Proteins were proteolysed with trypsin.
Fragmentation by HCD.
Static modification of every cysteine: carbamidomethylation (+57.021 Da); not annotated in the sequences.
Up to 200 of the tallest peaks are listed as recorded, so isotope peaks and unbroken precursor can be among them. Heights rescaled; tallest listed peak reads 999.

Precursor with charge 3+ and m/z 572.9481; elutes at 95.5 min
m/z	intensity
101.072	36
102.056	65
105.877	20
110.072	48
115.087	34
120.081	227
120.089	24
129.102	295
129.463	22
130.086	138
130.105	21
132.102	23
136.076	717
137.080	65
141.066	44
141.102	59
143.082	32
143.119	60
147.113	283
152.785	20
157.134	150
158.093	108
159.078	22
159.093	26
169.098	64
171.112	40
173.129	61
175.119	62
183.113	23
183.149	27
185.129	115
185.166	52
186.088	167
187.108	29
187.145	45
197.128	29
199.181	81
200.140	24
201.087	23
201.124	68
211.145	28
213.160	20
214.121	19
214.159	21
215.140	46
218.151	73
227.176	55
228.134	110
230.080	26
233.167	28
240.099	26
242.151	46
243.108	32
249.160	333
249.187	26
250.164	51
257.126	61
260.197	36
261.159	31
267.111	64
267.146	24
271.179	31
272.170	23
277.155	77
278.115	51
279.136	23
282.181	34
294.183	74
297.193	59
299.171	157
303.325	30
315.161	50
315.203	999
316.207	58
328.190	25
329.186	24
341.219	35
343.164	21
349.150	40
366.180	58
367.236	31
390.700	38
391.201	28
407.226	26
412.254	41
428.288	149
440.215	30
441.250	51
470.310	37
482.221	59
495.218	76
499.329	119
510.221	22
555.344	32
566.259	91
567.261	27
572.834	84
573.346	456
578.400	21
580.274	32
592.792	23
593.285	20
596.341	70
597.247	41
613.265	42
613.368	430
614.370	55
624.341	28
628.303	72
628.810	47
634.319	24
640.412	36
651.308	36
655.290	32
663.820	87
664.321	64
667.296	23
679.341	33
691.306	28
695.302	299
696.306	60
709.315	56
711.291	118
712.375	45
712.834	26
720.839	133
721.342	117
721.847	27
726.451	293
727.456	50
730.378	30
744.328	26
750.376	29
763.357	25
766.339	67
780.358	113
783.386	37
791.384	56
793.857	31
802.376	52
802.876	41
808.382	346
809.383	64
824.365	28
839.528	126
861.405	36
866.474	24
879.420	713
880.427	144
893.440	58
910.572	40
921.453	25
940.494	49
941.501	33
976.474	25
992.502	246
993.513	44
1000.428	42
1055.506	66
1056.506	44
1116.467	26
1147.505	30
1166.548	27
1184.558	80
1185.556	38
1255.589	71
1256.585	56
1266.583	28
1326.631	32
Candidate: LYNAAEDLDRDFFK
Reliability: confident, 99%
Competing matches: none in contention
Modified residues: none
Monoisotopic mass: 1715.8155 Da
Explained intensity: 28%
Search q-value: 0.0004
Order taken from the database: L8-D9, R10-D11
Identified fragments:
136.08	imm(Y)
249.16	a2
129.10	y1-18
147.11	y1
120.08	imm(F)
130.09	y1-17
720.84	y12^2
721.34	y12^2 M+1
663.82	y11^2
1184.56	y9
277.16	b2
294.18	y2
628.30	y10^2
1255.59	y10
1055.51	y8
102.06	imm(E)
137.08	imm(Y) M+1
664.32	y11^2 M+1
257.13	int NAA
1256.59	y10 M+1
802.38	y13^2
441.25	y3
250.16	a2 M+1
940.49	y7
628.81	y10^2 M+1
712.38	y5
1056.51	y8 M+1
802.88	y13^2 M+1
349.15	int YNA
1185.56	y9 M+1
941.50	y7 M+1
1326.63	y11
793.86	y13-17^2
1166.55	y9-18
721.85	y12^2 M+2
592.79	y9^2
130.11	y1-18 M+1